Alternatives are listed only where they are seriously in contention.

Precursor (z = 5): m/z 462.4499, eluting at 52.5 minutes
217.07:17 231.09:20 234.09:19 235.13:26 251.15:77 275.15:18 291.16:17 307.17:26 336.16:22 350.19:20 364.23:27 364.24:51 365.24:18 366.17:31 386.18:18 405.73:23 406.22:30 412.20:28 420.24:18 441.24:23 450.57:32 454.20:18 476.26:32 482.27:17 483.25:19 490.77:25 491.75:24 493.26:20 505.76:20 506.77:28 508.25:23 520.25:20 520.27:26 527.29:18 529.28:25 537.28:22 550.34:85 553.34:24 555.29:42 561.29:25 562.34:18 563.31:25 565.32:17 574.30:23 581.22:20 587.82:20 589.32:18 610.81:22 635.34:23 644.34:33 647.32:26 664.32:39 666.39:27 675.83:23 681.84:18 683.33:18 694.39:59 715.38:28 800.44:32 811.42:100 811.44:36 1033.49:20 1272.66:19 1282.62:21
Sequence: IHLVSIC(cam)TPNSFKPTHVTEK, probability 0.90
Modified residues: carbamidomethylation on C7
Protein: UspA domain protein (Fjoh_1627, A5FJF6)
Observed mass: 2307.213 Da
Residues whose order the peaks leave open: I1-H2, V4-S5, I6-P9, N10-K13, P14-T15, H16-K20
Annotation:
  811.42 y7
  550.34 b5
  251.15 b2
  364.24 b3
  644.34 y11^2
  406.22 y7^2
  307.17 y5^2
  574.30 int PNSFK
  635.34 y11-H2O^2
  336.16 int PTH

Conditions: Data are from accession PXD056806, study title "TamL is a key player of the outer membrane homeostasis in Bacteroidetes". Organism: Flavobacterium johnsoniae. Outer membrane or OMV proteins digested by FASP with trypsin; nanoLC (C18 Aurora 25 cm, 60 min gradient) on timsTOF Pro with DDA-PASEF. The sample: medium: CYE medium. The proteins had been digested by trypsin. Acquisition instrument: timsTOF Pro.